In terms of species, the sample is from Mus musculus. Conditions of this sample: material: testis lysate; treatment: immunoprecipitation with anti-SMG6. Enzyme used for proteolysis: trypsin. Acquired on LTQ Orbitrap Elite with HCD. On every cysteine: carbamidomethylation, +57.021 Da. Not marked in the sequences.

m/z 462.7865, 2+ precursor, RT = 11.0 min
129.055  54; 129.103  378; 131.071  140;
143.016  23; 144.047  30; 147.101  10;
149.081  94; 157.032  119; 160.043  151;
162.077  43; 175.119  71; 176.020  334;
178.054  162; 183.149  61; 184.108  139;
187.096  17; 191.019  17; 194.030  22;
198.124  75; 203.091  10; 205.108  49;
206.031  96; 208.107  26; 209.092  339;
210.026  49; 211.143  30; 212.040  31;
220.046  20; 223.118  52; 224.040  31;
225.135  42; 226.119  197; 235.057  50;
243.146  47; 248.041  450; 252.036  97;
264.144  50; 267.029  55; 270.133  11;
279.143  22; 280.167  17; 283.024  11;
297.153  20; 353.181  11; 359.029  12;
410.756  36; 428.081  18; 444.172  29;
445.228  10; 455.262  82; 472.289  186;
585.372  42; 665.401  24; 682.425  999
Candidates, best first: {"NKPIPSLR": "99%"}
Mods: none | Monoisotopic mass: 923.5553 Da | Order taken from the database: N1-K2, P5-L7
Identified fragments:
- y(1), 175.119
- y(4), 472.289
- y(5), 585.372
- y(6), 682.425
- b(2), 243.146
- y(4)-NH3, 455.262
- y(6)-NH3, 665.401
- b(2)-H2O, 225.135
- b(2)-NH3, 226.119